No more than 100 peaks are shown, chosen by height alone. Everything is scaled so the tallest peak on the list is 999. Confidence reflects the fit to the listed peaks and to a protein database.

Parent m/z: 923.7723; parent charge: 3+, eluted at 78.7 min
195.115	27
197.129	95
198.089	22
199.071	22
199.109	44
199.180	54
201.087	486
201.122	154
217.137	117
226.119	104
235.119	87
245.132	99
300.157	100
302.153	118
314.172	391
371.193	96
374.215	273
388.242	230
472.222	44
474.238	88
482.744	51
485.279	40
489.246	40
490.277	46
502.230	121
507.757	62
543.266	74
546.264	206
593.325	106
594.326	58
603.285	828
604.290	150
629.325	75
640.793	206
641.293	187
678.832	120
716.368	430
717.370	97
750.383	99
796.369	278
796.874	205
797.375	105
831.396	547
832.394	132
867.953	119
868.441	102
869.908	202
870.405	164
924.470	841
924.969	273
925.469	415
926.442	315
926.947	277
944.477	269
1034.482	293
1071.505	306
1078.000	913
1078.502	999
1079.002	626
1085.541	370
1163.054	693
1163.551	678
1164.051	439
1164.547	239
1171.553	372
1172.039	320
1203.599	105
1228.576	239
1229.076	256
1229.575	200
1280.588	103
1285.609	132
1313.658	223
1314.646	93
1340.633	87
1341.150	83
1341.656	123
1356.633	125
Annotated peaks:
197.129  internal PV
201.087  b2
201.122  internal IS
217.137  internal LM-CO
245.132  internal LM
302.153  internal LMG
314.172  b3
388.242  y3
474.238  a5
482.744  y9²⁺
502.230  b5
640.793  y12²⁺
641.293  y12²⁺+i
796.369  y15²⁺
796.874  y15²⁺+i
797.375  y15²⁺+2i
869.908  y16²⁺
870.405  y16²⁺+i
926.442  y17²⁺
926.947  y17²⁺+i
1034.482  y19²⁺
1078.000  y20²⁺
1078.502  y20²⁺+i
1079.002  y20²⁺+2i
1163.054  y22²⁺
1163.551  y22²⁺+i
1164.051  y22²⁺+2i
1164.547  y22²⁺+3i
1228.576  y23²⁺
1229.076  y23²⁺+i
1229.575  y23²⁺+2i
1280.588  y12
1340.633  y25-H2O²⁺
Proposed peptide: AELMGISTDIFPVDNSDTSSSVDGRR
Probability: 90%
Molecular formula: C114H185N33O45S
Precursor error: +1.0 ppm
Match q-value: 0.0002
Organism: Mus musculus
Neutral mass: 2768.295 Da
Order not fixed by the main ion series: A1-E2, T8-D9, P12-D14, N15-D17, T18-D23, G24-R26

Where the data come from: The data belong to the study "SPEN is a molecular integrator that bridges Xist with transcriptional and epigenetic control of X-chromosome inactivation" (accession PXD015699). The sample derives from Mus musculus. The sample: material: nuclear extract; extract: GFP-trap immunoprecipitate. Peptides were produced with trypsin as the protease. Run on Q Exactive HF-X, fragmented with HCD.